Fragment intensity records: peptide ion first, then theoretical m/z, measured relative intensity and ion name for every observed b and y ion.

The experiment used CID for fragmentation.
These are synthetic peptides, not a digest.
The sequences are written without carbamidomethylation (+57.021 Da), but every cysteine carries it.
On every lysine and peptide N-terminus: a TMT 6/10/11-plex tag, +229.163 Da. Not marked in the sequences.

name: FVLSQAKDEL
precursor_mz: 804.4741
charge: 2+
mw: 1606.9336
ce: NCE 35
m/z              Intensity (%)    label
--------------------------------------------------
376.17           2.0              y3
377.24           17.0             b1
476.31           17.0             b2
589.39           18.0             b3
616.89           15.0             b7 2+
674.41           100.0            b8 2+
676.42           8.0              b4
733.43           9.0              y4
738.93           45.0             b9 2+
875.52           5.0              b6
932.53           5.0              y6
1019.56          24.0             y7
1132.64          22.0             y8
1231.71          15.0             y9
1232.78          6.0              b7
END

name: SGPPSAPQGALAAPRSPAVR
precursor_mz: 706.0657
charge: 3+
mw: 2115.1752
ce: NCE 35
m/z              Intensity (%)    label
--------------------------------------------------
317.20           19.0             b1
345.22           1.0              y3
374.22           24.0             b2
391.74           4.0              y7 2+
427.25           4.0              y8 2+
442.28           11.0             y4
462.77           4.0              y9 2+
471.28           5.0              b3
519.31           3.0              y10 2+
529.31           11.0             y5
554.83           4.0              y11 2+
583.34           5.0              y12 2+
655.36           20.0             b5
685.41           10.0             y6
695.90           27.0             y14 2+
726.40           63.0             b6
731.42           10.0             y15 2+
774.93           10.0             y16 2+
782.46           6.0              y7
794.44           12.0             b15 2+
823.45           38.0             b7
837.96           17.0             b16 2+
853.50           3.0              y8
871.99           100.0            y18 2+
900.50           90.0             y19 2+
922.00           44.0             b18 2+
924.54           5.0              y9
951.51           6.0              b8
971.54           90.0             b19 2+
1008.53          3.0              b9
1037.62          2.0              y10
1079.57          10.0             b10
1192.65          3.0              b11
1263.69          2.0              b12
1334.73          6.0              b13
END

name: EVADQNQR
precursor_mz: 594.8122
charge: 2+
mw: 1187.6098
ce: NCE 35
m/z              Intensity (%)    label
--------------------------------------------------
175.12           2.0              y1
303.18           2.0              y2
359.21           14.0             b1
366.18           1.0              y6 2+
417.22           1.0              y3
458.28           11.0             b2
529.32           18.0             b3
545.28           89.0             y4
644.35           100.0            b4
660.31           4.0              y5
731.34           8.0              y6
772.40           8.0              b5
830.41           12.0             y7
886.45           5.0              b6
1014.51          5.0              b7
END

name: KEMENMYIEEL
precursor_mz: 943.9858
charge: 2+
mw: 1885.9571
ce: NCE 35
m/z              Intensity (%)    label
--------------------------------------------------
545.80           10.0             b5 2+
587.43           4.0              b1
611.32           24.0             b6 2+
666.33           6.0              y5
692.85           59.0             b7 2+
716.47           4.0              b2
749.40           51.0             b8 2+
813.92           68.0             b9 2+
847.51           2.0              b3
878.44           100.0            b10 2+
911.42           9.0              y7
976.55           4.0              b4
1090.60          3.0              b5
1171.50          1.0              y9
1221.64          6.0              b6
1384.70          5.0              b7
1497.78          5.0              b8
END

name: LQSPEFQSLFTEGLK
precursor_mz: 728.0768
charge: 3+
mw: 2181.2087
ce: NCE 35
m/z              Intensity (%)    label
--------------------------------------------------
343.25           4.0              b1
376.28           100.0            y1
388.74           1.3              y5 2+
462.27           5.3              y6 2+
471.31           4.0              b2
489.36           30.7             y2
518.82           2.7              y7 2+
546.38           65.3             y3
558.34           5.3              b3
562.33           1.3              y8 2+
626.36           4.0              y9 2+
655.40           4.0              b4
675.42           17.3             y4
699.90           22.7             y10 2+
776.47           16.0             y5
784.44           5.3              b5
812.94           2.7              y12 2+
856.46           2.7              y13 2+
920.49           2.7              y14 2+
923.54           14.7             y6
931.51           4.0              b6
1059.57          9.3              b7
1123.66          1.3              y8
1146.60          1.3              b8
1259.68          12.0             b9
1406.75          5.3              b10
END